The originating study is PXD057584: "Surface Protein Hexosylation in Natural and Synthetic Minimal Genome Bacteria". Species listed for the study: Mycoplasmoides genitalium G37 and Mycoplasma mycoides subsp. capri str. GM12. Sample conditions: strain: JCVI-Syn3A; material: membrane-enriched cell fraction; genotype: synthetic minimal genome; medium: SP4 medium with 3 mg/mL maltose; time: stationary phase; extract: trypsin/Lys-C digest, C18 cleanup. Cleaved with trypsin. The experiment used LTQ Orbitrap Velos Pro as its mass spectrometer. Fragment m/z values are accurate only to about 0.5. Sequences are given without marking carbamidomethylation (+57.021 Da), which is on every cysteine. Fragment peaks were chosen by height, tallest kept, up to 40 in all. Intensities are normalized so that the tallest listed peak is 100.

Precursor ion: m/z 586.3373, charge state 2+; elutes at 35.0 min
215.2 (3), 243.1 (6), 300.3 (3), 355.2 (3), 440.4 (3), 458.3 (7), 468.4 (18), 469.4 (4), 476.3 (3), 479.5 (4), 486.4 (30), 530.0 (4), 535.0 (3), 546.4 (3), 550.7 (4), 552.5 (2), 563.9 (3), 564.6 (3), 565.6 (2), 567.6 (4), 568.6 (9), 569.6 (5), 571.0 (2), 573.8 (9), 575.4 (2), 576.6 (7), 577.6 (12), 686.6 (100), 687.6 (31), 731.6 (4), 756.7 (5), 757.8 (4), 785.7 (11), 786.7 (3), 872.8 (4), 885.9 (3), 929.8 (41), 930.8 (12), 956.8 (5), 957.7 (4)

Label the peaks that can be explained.
y4 at 476.3; y6 at 686.6; y7 at 785.7; y8 at 872.8; y9 at 929.8; y10^2+ at 530.0; b2 at 243.1; b3 at 300.3; b5 at 486.4; b5-H2O at 468.4; a2 at 215.2; precursor-H2O^2+ at 577.6; b5-H2O 13C at 469.4; y6 13C at 687.6; y7 13C at 786.7; y9 13C at 930.8

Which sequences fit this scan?
LEGSVPLSTLR
Conf.: 0.99